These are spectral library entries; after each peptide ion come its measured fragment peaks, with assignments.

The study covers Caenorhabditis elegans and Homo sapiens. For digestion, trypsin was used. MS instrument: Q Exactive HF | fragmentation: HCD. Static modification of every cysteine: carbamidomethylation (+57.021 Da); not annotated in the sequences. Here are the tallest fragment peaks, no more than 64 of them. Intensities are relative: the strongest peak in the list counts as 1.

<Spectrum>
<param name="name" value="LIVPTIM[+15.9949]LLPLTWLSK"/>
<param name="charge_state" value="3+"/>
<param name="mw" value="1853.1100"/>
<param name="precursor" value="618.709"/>
<productMz>128.921 129.102 130.086 134.303 136.076 144.482 147.112 159.091 171.112 173.722 181.096 183.149 197.128 199.107 199.180 211.144 221.604 227.175 234.144 261.126 280.165 288.133 294.180 303.634 312.192 326.241 347.227 362.164 374.209 459.227 470.275 480.255 498.269 533.308 544.309 558.290 572.306 583.364 611.354 634.351 657.404 671.379 685.391 784.459 798.473 844.492 897.556 957.570 963.589 1149.205 1510.259 1892.671</productMz>
<int>0.055 0.098 0.061 0.058 0.057 0.055 0.169 0.180 0.082 0.055 0.112 0.167 0.066 0.097 0.977 0.094 0.066 0.876 0.173 0.178 0.056 0.126 0.211 0.164 0.268 0.089 0.152 0.064 0.151 0.402 0.068 0.086 0.148 0.129 0.082 0.112 0.219 0.089 0.069 0.147 0.084 0.112 0.198 0.215 0.070 1.000 0.065 0.078 0.053 0.054 0.058 0.057</int>
<assignment>"" "y1-H2O" "y1-NH3" "" "" "" "y1" "W immonium" "internal-PT-CO" "" "internal-PT-H2O" "internal-LP-CO" "internal-VP" "internal-PT" "a2" "internal-LP" "" "b2" "y2" "internal-IM[+15.9949]" "" "internal-TW" "internal-PTI-H2O" "" "internal-PTI" "b3" "y3" "" "internal-IM[+15.9949]L" "internal-PTIM[+15.9949]" "" "" "internal-PLTW" "y4" "" "" "internal-PTIM[+15.9949]L" "" "internal-PLTWL" "y5" "" "" "internal-PTIM[+15.9949]LL" "b7" "" "y7" "b8" "y8" "" "" "" ""</assignment>
</Spectrum>
Conf.: 99%

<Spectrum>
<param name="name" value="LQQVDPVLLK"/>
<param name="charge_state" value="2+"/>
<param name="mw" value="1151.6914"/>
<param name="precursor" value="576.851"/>
<productMz>84.045 84.081 86.096 86.102 101.071 102.055 110.071 115.086 120.081 125.864 129.066 129.102 130.065 130.086 131.118 136.076 147.113 169.134 171.149 173.128 175.120 197.129 198.123 199.146 199.180 201.124 207.113 208.096 213.087 225.124 226.119 227.175 229.118 235.108 240.098 242.150 243.095 260.197 260.293 263.102 283.140 297.121 303.658 310.212 326.174 355.070 368.233 373.281 390.163 467.261 566.329 569.401 615.343 684.430 702.378 738.355 773.416 783.494 796.385 838.376 894.524 911.563 936.482 1010.551</productMz>
<int>0.093 0.113 1.000 0.025 0.084 0.048 0.101 0.044 0.339 0.028 0.050 0.173 0.037 0.064 0.177 0.201 0.137 0.048 0.062 0.042 0.064 0.060 0.026 0.032 0.179 0.053 0.048 0.037 0.031 0.055 0.092 0.051 0.031 0.049 0.065 0.148 0.060 0.068 0.026 0.027 0.066 0.027 0.116 0.040 0.026 0.049 0.034 0.044 0.127 0.047 0.071 0.189 0.077 0.044 0.061 0.032 0.042 0.052 0.032 0.030 0.031 0.040 0.037 0.026</int>
<assignment>"Q-NH3 immonium" "K-NH3 immonium" "L/I immonium" "" "Q immonium" "" "" "" "" "" "" "y1-H2O" "" "y1-NH3" "" "" "y1" "" "" "" "" "" "" "" "" "" "" "" "" "b2-NH3" "" "" "" "" "" "b2" "" "y2" "" "" "" "" "" "internal-PVL" "" "" "" "y3" "" "" "" "y5" "" "y6" "" "" "" "y7" "" "" "y8-NH3" "y8" "" ""</assignment>
</Spectrum>
Conf.: 99%

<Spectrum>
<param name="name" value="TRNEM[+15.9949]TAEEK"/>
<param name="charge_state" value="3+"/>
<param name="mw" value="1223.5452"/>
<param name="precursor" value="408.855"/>
<productMz>86.096 102.055 110.071 112.087 114.055 120.080 127.087 129.066 129.102 130.086 133.043 138.066 143.117 147.112 171.076 173.092 175.119 182.092 185.128 187.107 188.102 199.072 201.087 204.135 207.112 213.087 216.098 223.155 230.149 240.133 241.128 251.150 258.143 259.092 276.154 281.159 303.177 303.646 349.220 359.195 372.197 374.170 387.188 391.195 391.243 405.197 444.220 449.215 473.243 475.248 476.235 501.241 513.211 518.269 577.280 584.279 602.289 604.252 614.324 618.287 648.271 678.323 704.304 715.288</productMz>
<int>0.396 0.526 1.000 0.088 0.171 0.105 0.068 0.089 1.000 0.593 0.096 0.085 0.123 0.843 0.066 0.255 0.330 0.142 0.177 0.081 0.082 0.075 0.109 0.070 0.108 0.066 0.108 0.607 0.085 0.142 0.114 0.303 0.312 0.070 0.240 0.065 0.755 0.140 0.070 0.101 0.201 0.253 0.273 0.085 0.121 0.092 0.362 0.146 0.162 0.068 0.324 0.589 0.097 0.070 0.201 0.087 0.194 0.155 0.172 0.069 0.082 0.082 0.137 0.072</int>
<assignment>"" "E immonium" "" "R-NH3 immonium" "" "" "" "" "y1-H2O" "y1-NH3" "" "" "" "y1" "" "" "" "" "" "" "" "" "" "" "" "" "" "" "" "" "b2-NH3" "" "y2-H2O" "" "y2" "" "" "" "" "" "b3" "" "y3-H2O" "" "" "y3" "" "" "a4" "" "y4" "b4" "" "" "y5" "b5-CH4SO" "" "" "" "" "b5" "" "" ""</assignment>
</Spectrum>
Conf.: 99%